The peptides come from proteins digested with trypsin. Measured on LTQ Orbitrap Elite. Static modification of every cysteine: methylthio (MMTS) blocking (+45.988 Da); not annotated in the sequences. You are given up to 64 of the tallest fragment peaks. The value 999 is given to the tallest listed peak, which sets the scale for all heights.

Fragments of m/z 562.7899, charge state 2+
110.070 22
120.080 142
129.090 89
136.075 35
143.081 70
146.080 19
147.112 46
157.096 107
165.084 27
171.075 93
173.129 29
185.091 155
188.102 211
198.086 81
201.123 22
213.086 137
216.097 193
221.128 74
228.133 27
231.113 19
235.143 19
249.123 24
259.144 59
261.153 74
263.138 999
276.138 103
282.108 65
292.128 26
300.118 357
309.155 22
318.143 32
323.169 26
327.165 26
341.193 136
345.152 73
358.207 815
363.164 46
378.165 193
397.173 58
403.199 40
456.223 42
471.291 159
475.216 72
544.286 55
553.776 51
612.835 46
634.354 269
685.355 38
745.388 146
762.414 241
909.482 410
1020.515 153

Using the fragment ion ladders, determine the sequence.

Precursor (2+) at m/z 562.7899: neutral mass 1123.565 Da.

The y series is read from the C-terminus and starts from water plus a proton (19.018):
y1 147.112: +128.094 = K
y2 261.153: +114.041 = N
y3 358.207: +97.054 = P
y4 471.291: +113.084 = L/I
y5 634.354: +163.063 = Y
y6 762.414: +128.060 = Q
y7 909.482: +147.068 = F
End of the y ladder to MH+: 215.09 = tentatively N + T, or Q + S, order unknown

The b ladder begins at 1.007 (a proton) and is read from the N-terminus:
b2 216.097: +215.090 = tentatively N + T, or Q + S, order unknown
b3 363.164: +147.067 = F

Sequence with mass gaps: {215.090}FQYLPNK. L = Leu or Ile.

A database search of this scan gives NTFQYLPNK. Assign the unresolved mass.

215.090 Da is NT, whose residues add up to 215.091.
Its calculated mass is 1123.566 Da, and the precursor gives 1123.565.

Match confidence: 99%
Annotation:
y3	358.207
y7	909.482
y5	634.354
y6	762.414
a2	188.102
b2	216.097
y4	471.291
y6-NH3	745.388
immonium F	120.080
b2-H2O	198.086
TF-CO internal	221.128
y2	261.153
b3-H2O	345.152
p-H2O^2	553.776
y1	147.112
b3	363.164
immonium Y	136.075
QY internal	292.128
TF internal	249.123
TF-H2O internal	231.113